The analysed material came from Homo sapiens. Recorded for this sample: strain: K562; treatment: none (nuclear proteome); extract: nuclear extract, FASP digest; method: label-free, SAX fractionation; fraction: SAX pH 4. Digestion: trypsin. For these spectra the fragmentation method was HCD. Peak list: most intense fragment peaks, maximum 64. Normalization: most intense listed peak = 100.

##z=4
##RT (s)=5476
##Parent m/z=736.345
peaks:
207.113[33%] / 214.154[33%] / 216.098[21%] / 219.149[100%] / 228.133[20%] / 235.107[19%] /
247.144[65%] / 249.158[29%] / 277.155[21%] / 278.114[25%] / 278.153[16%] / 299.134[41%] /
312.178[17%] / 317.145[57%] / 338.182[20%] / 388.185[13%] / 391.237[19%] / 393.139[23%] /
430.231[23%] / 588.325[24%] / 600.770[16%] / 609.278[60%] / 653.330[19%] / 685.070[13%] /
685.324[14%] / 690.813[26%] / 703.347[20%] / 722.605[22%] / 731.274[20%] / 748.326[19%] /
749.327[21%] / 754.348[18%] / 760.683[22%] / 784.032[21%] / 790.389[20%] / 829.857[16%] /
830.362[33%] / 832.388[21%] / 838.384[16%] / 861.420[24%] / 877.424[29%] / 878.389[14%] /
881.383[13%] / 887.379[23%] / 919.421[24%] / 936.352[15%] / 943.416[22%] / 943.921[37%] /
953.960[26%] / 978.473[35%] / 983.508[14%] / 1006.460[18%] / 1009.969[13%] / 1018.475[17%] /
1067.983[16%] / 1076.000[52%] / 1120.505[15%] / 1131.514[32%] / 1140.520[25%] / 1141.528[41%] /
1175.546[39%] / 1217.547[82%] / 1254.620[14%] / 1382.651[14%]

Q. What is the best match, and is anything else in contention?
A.
  TSQIYAQDENATHTQLYTSHFDLMK (confidence 99%)

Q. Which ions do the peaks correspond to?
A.
* 278.153 = y2
* 299.134 = b3-H2O
* 317.145 = b3
* 391.237 = y3
* 430.231 = b4
* 653.330 = y5
* 784.032 = y20³⁺
* 790.389 = y6
* 838.384 = y21³⁺
* 861.420 = y14²⁺
* 877.424 = y7
* 953.960 = y16²⁺
* 978.473 = y8
* 1009.969 = y17-NH3²⁺
* 1018.475 = y17²⁺
* 1067.983 = b19-H2O²⁺
* 1076.000 = y18²⁺
* 1131.514 = y19-NH3²⁺
* 1141.528 = y9
* 1175.546 = y20²⁺
* 1254.620 = y10

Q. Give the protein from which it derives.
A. E1A-binding protein p400 (EP400, Q96L91), residues 2445 to 2469.